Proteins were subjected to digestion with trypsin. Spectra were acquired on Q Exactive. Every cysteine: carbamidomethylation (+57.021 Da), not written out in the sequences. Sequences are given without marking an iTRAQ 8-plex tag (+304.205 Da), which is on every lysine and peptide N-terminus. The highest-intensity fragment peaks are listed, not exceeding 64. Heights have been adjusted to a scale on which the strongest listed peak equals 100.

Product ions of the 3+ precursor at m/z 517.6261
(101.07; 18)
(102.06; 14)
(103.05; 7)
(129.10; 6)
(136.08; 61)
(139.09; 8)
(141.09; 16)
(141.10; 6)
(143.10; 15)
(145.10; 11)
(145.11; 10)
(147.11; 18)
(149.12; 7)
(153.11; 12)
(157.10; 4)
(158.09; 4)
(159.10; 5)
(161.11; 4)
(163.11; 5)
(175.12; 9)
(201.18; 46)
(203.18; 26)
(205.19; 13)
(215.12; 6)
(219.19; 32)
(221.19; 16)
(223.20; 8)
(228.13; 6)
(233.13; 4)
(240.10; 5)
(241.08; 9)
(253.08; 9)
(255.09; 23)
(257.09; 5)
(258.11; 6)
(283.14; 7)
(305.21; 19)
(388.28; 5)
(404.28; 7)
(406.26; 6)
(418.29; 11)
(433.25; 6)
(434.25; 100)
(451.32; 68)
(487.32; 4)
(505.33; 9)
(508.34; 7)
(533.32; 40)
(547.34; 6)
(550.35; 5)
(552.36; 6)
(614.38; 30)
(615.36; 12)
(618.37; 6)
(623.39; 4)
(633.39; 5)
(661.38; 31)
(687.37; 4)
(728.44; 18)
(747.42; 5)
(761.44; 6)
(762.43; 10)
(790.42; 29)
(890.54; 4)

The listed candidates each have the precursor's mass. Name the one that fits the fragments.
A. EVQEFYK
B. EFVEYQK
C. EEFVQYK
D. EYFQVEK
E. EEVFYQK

A, namely EVQEFYK. Number of matched b and y ions: 7 for A, 2 for B, 3 for C, 2 for D and 2 for E.

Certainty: secure, 98%
Peaks accounted for: Q immonium 101.07, E immonium 102.06, Y immonium 136.08, int VQ 228.13, int QE-18 240.10, int QE 258.11, cleaved tag 305.21, a1 406.26, b1 434.25, y1 451.32, a2 505.33, b2 533.32, y2 614.38, a3 633.39, b3 661.38, y3 761.44, b4 790.42